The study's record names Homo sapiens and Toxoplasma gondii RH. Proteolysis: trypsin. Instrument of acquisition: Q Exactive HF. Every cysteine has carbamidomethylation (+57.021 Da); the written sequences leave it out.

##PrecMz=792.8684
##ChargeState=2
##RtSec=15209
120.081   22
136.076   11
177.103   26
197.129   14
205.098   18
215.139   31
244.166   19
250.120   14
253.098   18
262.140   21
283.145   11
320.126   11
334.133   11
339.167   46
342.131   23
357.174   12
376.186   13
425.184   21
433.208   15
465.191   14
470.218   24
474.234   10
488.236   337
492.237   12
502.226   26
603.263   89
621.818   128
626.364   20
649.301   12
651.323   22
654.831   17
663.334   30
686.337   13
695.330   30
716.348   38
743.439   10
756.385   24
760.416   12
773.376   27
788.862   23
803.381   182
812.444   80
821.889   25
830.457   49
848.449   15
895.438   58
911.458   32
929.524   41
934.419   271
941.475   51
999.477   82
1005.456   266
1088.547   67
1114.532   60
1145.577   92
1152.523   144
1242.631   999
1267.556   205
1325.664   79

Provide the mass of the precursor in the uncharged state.
Taking the proton mass 1.00728 off the m/z and then multiplying by 2 gives 1583.722 Da.

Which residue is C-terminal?
K (lysine).

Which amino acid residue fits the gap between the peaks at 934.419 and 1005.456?
The two peaks differ by 71.037; this matches alanine (A), residue mass 71.037.

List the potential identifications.
GFLDFAMSIDPEDK [99%]

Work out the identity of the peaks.
120.081: F immonium
177.103: a2
205.098: b2
262.140: y2
342.131: int. DPE
376.186: int. FLD
433.208: b4
488.236: y4
603.263: y5
716.348: y6
803.381: y7
934.419: y8
1005.456: y9
1152.523: y10
1267.556: y11

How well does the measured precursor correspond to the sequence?
Error +2.8 ppm vs. calculated m/z 792.8662.